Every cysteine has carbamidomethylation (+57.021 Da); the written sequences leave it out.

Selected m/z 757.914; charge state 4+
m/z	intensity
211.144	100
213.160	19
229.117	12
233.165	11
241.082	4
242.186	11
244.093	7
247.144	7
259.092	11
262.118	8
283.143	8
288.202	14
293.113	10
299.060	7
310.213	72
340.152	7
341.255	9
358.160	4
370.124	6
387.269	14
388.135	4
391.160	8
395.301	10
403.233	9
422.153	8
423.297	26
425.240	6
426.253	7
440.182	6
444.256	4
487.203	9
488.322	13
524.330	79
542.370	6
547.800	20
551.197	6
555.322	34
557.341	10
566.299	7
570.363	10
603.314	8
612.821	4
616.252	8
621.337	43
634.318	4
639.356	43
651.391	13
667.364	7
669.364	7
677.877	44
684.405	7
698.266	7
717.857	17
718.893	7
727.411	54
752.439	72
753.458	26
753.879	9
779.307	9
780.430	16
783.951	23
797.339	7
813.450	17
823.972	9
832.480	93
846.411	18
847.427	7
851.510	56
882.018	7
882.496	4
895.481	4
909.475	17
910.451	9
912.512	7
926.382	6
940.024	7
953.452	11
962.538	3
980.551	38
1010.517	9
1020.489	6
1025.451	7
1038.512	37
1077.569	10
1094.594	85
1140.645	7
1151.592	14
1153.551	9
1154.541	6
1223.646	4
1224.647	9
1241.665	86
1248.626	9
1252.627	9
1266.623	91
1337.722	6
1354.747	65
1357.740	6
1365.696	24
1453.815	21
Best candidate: LKVFYEEELDVPLVLFNEVLDHVLR
Match confidence: 0.99
Other possibilities: -
Modified residues: none; Molecular formula: C143H222N32O40; Explained intensity: 83%; Backbone bonds with an ion: 22 of 24; Source protein: Cytoplasmic dynein 1 heavy chain 1 (DYNC1H1, Q14204); Organism: Homo sapiens; Residues whose order the peaks leave open: L1-K2, L24-R25
Identified fragments:
288.20  y2
387.27  y3
524.33  y4
639.36  y5
752.44  y6
851.51  y7
980.55  y8
1094.59  y9
547.80  y9(2+)
1241.67  y10
621.34  y10(2+)
1354.75  y11
677.88  y11(2+)
1453.82  y12
727.41  y12(2+)
783.95  y13(2+)
832.48  y14(2+)
555.32  y14(3+)
882.02  y15(2+)
242.19  b2
341.26  b3
488.32  b4
651.39  b5
780.43  b6
909.48  b7
1038.51  b8
1151.59  b9
1266.62  b10
1365.70  b11
962.54  y8-18
1077.57  y9-17
1223.65  y10-18
1224.65  y10-17
612.82  y10-17(2+)
1337.72  y11-17
669.36  y11-17(2+)
718.89  y12-17(2+)
823.97  y14-17(2+)
1010.52  a8
211.14  internal PL
213.16  internal LV
229.12  internal LD
241.08  internal EE-18
244.09  internal NE
247.14  internal VF
259.09  internal EE
262.12  internal FN
293.11  internal YE
310.21  internal VPL
340.15  internal ELD-18
358.16  internal ELD
370.12  internal EEE-18
388.14  internal EEE
391.16  internal FNE
422.15  internal YEE
423.30  internal PLVL
425.24  internal LDVP
440.18  internal FYE
487.20  internal EELD
551.20  internal YEEE
570.36  internal PLVLF
684.41  internal PLVLFN

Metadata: Sampled organism(s): Homo sapiens. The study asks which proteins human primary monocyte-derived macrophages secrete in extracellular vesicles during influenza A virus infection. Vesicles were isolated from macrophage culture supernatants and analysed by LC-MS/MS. Experimental condition: material: extracellular vesicles from monocyte-derived macrophages. Cleaved with trypsin. Method used for fragmentation: HCD.